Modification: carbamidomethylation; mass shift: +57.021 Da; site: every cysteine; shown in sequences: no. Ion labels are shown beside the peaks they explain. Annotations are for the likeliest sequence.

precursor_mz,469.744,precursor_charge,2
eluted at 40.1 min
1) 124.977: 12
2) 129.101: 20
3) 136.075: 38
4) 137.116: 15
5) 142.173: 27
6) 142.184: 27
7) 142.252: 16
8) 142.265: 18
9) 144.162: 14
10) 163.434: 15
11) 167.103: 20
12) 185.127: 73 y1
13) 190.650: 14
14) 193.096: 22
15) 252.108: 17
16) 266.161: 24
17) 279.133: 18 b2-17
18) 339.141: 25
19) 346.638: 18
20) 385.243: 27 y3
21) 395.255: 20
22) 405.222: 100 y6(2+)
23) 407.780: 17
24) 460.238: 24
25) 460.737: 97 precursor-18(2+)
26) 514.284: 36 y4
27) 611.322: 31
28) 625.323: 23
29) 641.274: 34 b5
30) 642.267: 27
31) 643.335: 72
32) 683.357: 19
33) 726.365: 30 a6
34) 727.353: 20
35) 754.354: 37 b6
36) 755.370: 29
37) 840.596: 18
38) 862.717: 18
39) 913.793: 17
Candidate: ER(+10)EESLR(+10) [0.99]
Modified residues: a heavy SILAC label on R2 and a heavy SILAC label on R7
Molecular formula: C24[13C]12H63N5[15N]8O15
Monoisotopic mass: 937.4732 Da
Explained intensity: 40%
Cleavages seen: 5 of 6
Neutral mass: 937.473 Da

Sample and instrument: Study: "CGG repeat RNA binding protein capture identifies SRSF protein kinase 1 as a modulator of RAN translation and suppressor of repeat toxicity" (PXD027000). Source organism: Homo sapiens. The study captures proteins bound to CGG repeat RNA inside cells to find regulators of repeat-associated non-AUG (RAN) translation in FXTAS. HEK293T cells were SILAC-labelled, with light cells expressing a PP7-tagged AUG-nLuc control RNA, medium cells a CGG100 repeat RNA and heavy cells a GGGGCC70 repeat RNA. Tagged RNAs were pulled down via FLAG-tagged PP7 coat protein under basal conditions or after thapsigargin-induced stress, in two independent experiments. Experimental condition: strain: HEK293T; material: cells; extract: FLAG pull-down of PP7-tagged RNA. Proteolysis: trypsin. Mass spectrometer: Orbitrap Fusion. Fragmentation method: HCD.